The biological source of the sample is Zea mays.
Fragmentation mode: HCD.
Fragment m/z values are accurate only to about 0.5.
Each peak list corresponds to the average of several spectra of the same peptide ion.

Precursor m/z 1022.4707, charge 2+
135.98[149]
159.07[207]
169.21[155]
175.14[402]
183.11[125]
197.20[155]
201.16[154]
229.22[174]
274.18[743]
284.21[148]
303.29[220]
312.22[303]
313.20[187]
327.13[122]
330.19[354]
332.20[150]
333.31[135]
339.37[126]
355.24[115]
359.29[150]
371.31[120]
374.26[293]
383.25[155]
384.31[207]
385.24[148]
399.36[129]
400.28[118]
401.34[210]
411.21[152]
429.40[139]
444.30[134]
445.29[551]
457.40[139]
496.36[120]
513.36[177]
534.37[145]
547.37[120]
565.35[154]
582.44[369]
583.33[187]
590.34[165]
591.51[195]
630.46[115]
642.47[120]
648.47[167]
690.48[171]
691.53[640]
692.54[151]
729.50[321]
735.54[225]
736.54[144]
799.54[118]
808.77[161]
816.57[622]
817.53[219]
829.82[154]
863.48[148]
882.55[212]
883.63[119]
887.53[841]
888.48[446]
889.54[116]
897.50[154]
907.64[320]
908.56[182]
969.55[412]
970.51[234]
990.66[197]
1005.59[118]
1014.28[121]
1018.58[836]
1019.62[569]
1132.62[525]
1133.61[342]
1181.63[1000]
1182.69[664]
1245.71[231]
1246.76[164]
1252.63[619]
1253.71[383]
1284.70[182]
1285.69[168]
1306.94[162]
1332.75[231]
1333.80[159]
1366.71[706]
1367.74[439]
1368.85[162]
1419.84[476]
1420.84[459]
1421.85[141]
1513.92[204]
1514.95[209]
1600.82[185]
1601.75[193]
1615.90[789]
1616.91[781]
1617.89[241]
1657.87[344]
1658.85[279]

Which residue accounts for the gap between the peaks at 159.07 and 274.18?
Observed 115.11, residue mass 115.03, matched to aspartate (D).

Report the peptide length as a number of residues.
It has 20 residues.

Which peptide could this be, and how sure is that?
SADLGSFNAYMASFHAAGAR
Confidence in the match: 0.99

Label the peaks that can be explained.
159.07: b2, 175.14: y1, 229.22: y2-NH3, 274.18: b3, 303.29: y3, 359.29: a4, 374.26: y4, 444.30: b5, 445.29: y5, 513.36: b6-H2O, 565.35: y6-NH3, 582.44: y6, 583.33: y6 M+1, 591.51: y11++, 729.50: y7, 816.57: y8, 817.53: y8 M+1, 863.48: b9, 887.53: y9, 888.48: y9 M+1, 1018.58: y10, 1019.62: y10 M+1, 1181.63: y11, 1182.69: y11 M+1, 1252.63: y12, 1253.71: y12 M+1, 1366.71: y13, 1367.74: y13 M+1, 1513.92: y14, 1514.95: y14 M+1, 1600.82: y15, 1601.75: y15 M+1, 1657.87: y16, 1658.85: y16 M+1

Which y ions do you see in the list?
y1, y3, y4, y5, y6, y7, y8, y9, y10, y11, y12, y13, y14, y15 and y16.

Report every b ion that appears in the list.
b2, b3, b5 and b9.

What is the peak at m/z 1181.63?
The ion at m/z 1181.63 is y11, corresponding to the last 11 residues (YMASFHAAGAR), charge 1+.

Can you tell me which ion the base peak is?
The peak at m/z 1181.63 is assigned to y11, which represents the last 11 residues (YMASFHAAGAR), charge 1+.